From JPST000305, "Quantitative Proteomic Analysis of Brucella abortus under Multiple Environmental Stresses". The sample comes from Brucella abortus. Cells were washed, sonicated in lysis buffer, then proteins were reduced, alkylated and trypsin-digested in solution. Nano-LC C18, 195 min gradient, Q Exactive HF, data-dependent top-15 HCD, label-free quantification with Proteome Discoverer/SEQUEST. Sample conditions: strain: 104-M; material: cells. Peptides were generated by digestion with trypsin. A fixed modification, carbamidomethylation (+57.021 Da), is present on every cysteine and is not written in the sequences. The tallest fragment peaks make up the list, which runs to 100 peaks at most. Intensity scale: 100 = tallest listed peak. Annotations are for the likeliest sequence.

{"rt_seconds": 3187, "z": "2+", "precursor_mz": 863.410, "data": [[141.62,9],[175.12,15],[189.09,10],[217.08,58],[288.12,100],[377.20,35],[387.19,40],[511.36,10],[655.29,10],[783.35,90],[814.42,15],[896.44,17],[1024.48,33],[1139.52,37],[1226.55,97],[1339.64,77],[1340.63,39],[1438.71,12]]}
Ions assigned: 175.12 -> y1+, 189.09 -> a2+, 217.08 -> b2+, 288.12 -> b3+, 377.20 -> y3+, 387.19 -> b4+, 655.29 -> y5+, 783.35 -> y7+, 896.44 -> y8+, 1024.48 -> y9+, 1139.52 -> y10+, 1226.55 -> y11+, 1339.64 -> y12+, 1438.71 -> y13+
Assignment: SEAVLSDQIGAYDAMR, probability 99%
Chemical formula: C72H116N20O27S | Protein's organism: Brucella abortus | Stretches of unproven order: S1-E2, G10-A11, Y12-D13, A14-M15